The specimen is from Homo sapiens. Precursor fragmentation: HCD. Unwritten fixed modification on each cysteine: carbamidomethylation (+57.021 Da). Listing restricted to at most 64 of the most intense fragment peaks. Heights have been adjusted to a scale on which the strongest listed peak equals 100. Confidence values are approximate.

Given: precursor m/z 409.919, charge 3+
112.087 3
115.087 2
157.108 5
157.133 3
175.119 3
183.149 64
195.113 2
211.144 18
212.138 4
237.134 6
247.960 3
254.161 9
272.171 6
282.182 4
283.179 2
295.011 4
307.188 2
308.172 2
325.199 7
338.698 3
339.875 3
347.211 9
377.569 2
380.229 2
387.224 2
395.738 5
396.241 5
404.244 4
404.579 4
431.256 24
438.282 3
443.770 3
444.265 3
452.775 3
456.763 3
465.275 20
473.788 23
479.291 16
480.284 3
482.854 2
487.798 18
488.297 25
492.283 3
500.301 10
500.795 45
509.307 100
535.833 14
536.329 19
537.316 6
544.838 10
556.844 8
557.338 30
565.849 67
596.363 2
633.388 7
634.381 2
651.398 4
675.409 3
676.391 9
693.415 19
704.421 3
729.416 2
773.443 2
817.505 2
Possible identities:
- PIAPRPPARPR [confident, 99%]
Matched intensity: 66%; Cleavages seen: 7 of 10; Taxon: Homo sapiens; Observed mass: 1226.735 Da
Identified fragments:
| m/z | ion |
|---|---|
| 175.119 | y(1) |
| 272.171 | y(2) |
| 596.363 | y(5) |
| 693.415 | y(6) |
| 347.211 | y(6)^2 |
| 473.788 | y(8)^2 |
| 509.307 | y(9)^2 |
| 339.875 | y(9)^3 |
| 565.849 | y(10)^2 |
| 377.569 | y(10)^3 |
| 211.144 | b(2) |
| 282.182 | b(3) |
| 157.108 | y(1)-H2O |
| 254.161 | y(2)-H2O |
| 676.391 | y(6)-NH3 |
| 338.698 | y(6)-NH3^2 |
| 465.275 | y(8)-NH3^2 |
| 500.795 | y(9)-NH3^2 |
| 557.338 | y(10)-NH3^2 |
| 183.149 | a(2) |
| 404.244 | precursor-NH3^3 |
| 195.113 | int PP |
| 325.199 | int APR |
| 438.282 | int IAPR |
| 675.409 | int PRPPAR |
| 112.087 | imm(R-NH3) |
| 404.579 | precursor-NH3^3+i |